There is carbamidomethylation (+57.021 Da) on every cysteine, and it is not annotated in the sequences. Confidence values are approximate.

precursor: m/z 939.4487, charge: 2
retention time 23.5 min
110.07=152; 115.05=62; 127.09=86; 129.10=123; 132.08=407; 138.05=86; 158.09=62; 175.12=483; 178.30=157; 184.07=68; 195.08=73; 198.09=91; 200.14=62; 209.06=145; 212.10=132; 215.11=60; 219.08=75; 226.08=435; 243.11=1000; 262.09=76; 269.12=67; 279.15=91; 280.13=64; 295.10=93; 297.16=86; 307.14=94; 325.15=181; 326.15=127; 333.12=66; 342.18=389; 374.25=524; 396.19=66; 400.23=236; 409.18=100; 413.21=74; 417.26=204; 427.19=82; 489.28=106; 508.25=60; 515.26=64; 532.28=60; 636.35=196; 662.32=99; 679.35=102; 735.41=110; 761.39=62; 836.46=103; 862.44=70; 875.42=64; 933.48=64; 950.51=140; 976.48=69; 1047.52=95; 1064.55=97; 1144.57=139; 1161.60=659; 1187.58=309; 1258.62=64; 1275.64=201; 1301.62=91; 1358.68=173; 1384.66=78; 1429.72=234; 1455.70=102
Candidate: none found
Measured neutral mass: 1876.883 Da

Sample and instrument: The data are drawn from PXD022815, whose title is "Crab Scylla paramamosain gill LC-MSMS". Species sampled: Scylla paramamosain. Label-free proteomics of mud crab gills to study responses to low (5 ppt) and high (33 ppt) salinity compared with 25 ppt control, after 6 hours and 10 days of exposure. Three individuals per group were sampled. Enzymatic digestion was performed using trypsin. Instrument: Orbitrap Fusion Lumos, HCD.